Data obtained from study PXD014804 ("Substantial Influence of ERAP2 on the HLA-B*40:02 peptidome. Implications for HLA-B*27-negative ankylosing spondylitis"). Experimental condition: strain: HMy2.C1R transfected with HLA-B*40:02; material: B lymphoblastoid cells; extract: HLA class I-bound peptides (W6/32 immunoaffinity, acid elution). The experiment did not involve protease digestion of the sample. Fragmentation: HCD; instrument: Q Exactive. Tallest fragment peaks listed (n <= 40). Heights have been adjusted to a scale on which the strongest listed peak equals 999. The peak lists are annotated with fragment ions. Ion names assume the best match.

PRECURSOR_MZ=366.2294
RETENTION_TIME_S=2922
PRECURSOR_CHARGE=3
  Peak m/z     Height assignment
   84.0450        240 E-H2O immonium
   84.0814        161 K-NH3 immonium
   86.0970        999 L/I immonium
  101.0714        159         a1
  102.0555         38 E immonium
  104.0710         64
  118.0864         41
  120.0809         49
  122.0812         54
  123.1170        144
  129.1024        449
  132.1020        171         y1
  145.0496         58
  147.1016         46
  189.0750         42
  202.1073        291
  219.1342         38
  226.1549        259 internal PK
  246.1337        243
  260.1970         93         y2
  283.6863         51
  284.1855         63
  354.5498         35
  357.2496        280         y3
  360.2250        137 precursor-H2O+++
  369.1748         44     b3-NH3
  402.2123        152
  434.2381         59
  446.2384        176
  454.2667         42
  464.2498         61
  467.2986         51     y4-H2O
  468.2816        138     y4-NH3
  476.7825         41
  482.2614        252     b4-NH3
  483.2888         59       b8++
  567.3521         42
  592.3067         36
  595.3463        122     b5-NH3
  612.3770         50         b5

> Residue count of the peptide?
9 residues.

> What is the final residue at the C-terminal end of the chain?
Leucine or isoleucine, written L/I.

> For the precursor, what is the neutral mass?
The m/z less the proton mass (1.00728), all multiplied by 3, is 1095.666 Da.

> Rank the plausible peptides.
QEKILQPKL 99%

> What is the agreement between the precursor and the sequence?
The mass error is +1.1 ppm, as the calculated m/z is 366.2290.

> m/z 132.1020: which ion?
The signal at m/z 132.1020 corresponds to y1, namely the last residue (L), charge 1+.